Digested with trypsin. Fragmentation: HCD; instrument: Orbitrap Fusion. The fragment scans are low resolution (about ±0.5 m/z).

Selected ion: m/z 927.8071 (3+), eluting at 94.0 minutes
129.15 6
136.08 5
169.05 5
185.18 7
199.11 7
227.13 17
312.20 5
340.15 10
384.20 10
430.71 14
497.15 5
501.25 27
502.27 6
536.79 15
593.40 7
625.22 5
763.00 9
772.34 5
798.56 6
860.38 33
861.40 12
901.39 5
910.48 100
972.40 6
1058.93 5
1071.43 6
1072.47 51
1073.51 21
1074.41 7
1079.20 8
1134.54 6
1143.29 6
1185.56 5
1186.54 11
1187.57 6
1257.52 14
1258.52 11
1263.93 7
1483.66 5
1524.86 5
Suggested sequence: SPAGAIQFEAVDAPEIIPDPFDPSK[Acetyl]K
Chance of being right: 90%
Close rivals: n/a
Theoretical neutral mass: 2780.3909 Da | Precursor error: +3.1 ppm | Observed mass: 2780.399 Da | Residues the ladder does not order: S1-P2, G4-A5, P14-E15, P18-D19, P20-D22, P23-K26
Assignments:
b2	185.18
b5	384.20
y7++	430.71
b6	497.15
y4	501.25
y4 isotope	502.27
y9++	536.79
y10++	593.40
b7	625.22
y13++	763.00
b8	772.34
y14++	798.56
y7	860.38
y7 isotope	861.40
b9	901.39
b10	972.40
b11	1071.43
y9	1072.47
y9 isotope	1073.51
y19++	1079.20
y20++	1143.29
y10	1185.56
b12	1186.54
b12 isotope	1187.57
b13	1257.52
b13 isotope	1258.52
y23++	1263.93
b15	1483.66
y13	1524.86